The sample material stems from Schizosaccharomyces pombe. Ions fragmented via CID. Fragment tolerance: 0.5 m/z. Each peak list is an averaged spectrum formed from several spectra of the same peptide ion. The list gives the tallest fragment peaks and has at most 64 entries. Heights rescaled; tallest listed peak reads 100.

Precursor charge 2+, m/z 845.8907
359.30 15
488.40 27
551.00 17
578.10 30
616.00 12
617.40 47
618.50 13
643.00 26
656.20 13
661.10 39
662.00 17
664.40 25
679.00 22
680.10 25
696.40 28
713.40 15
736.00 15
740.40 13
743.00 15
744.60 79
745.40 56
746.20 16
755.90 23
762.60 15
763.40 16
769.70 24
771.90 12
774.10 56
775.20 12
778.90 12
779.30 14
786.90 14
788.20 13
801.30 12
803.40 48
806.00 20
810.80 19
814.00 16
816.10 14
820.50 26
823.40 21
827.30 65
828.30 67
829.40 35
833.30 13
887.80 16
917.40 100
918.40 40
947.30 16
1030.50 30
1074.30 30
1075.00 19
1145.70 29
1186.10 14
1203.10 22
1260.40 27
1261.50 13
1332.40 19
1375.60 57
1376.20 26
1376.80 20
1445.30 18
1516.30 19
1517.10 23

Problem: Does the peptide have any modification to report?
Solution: Nope.

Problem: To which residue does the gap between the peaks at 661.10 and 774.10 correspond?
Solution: The residue mass of leucine or isoleucine (L/I) is 113.08, which matches the gap of 113.00.

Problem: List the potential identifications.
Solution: MAIDDDINWEELAR
Match confidence: 0.99

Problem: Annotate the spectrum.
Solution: 359.30: y3; 488.40: y4; 617.40: y5; 803.40: y6; 917.40: y7; 1030.50: y8; 1145.70: y9; 1260.40: y10; 1375.60: y11; 744.60: y12 2+; 661.10: b6; 774.10: b7; 1074.30: b9; 1332.40: b11; 618.50: y5 iso1; 662.00: b6 iso1; 775.20: b7 iso1; 918.40: y7 iso1; 1261.50: y10 iso1

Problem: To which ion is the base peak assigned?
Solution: At m/z 917.40 the ion is y7, which denotes the last 7 residues (NWEELAR), charge 1+.

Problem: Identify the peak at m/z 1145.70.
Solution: m/z 1145.70 is identified as y9, representing the last 9 residues (DINWEELAR), charge 1+.

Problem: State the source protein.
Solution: 26S proteasome regulatory subunit 6A (tbp1, O14126), residues 372 to 385.